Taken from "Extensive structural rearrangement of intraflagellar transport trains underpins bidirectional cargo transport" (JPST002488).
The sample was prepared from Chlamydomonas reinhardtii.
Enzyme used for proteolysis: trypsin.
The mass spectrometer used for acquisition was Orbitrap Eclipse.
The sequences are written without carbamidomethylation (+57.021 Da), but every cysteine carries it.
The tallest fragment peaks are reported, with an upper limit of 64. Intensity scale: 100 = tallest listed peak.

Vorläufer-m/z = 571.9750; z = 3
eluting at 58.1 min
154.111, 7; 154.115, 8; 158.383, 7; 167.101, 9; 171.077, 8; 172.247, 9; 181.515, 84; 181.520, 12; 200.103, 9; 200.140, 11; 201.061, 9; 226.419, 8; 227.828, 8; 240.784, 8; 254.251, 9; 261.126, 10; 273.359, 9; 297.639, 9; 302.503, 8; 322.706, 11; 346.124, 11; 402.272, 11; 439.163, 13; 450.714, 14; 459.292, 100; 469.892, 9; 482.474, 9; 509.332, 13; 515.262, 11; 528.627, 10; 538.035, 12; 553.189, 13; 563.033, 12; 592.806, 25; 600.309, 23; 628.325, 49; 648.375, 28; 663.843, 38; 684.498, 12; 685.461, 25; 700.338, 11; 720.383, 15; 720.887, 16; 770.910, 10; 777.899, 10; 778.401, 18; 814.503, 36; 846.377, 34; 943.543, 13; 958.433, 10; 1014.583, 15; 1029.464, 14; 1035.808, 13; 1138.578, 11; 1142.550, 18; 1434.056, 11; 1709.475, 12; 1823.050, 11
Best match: AKEWGQAEELLGAALK
ID confidence: very high
Elemental formula: C77H124N20O24; Calculated mass: 1712.9097 Da; Precursor mass error: -3.8 ppm; Share of listed intensity explained: 35%; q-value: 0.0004; Species: Chlamydomonas reinhardtii; Observed mass: 1712.903 Da; Residues whose order the peaks leave open: A1-K2, E3-W4, G5-Q6, A13-K16
Identified fragments:
154.111, 7 "?"; 154.115, 8 "?"; 158.383, 7 "?"; 167.101, 9 "?"; 171.077, 8 "?"; 172.247, 9 "?"; 181.515, 84 "?"; 181.520, 12 "?"; 200.103, 9 "internal GAA"; 200.140, 11 "b2"; 201.061, 9 "?"; 226.419, 8 "?"; 227.828, 8 "?"; 240.784, 8 "?"; 254.251, 9 "?"; 261.126, 10 "?"; 273.359, 9 "?"; 297.639, 9 "?"; 302.503, 8 "?"; 322.706, 11 "?"; 346.124, 11 "?"; 402.272, 11 "y4"; 439.163, 13 "?"; 450.714, 14 "b8++"; 459.292, 100 "y5"; 469.892, 9 "?"; 482.474, 9 "?"; 509.332, 13 "?"; 515.262, 11 "b4"; 528.627, 10 "?"; 538.035, 12 "?"; 553.189, 13 "?"; 563.033, 12 "?"; 592.806, 25 "?"; 600.309, 23 "?"; 628.325, 49 "b11++"; 648.375, 28 "?"; 663.843, 38 "?"; 684.498, 12 "?"; 685.461, 25 "y7"; 700.338, 11 "b6"; 720.383, 15 "?"; 720.887, 16 "?"; 770.910, 10 "?"; 777.899, 10 "?"; 778.401, 18 "?"; 814.503, 36 "y8"; 846.377, 34 "?"; 943.543, 13 "y9"; 958.433, 10 "?"; 1014.583, 15 "y10"; 1029.464, 14 "b9"; 1035.808, 13 "?"; 1138.578, 11 "?"; 1142.550, 18 "b10"; 1434.056, 11 "?"; 1709.475, 12 "?"; 1823.050, 11 "?"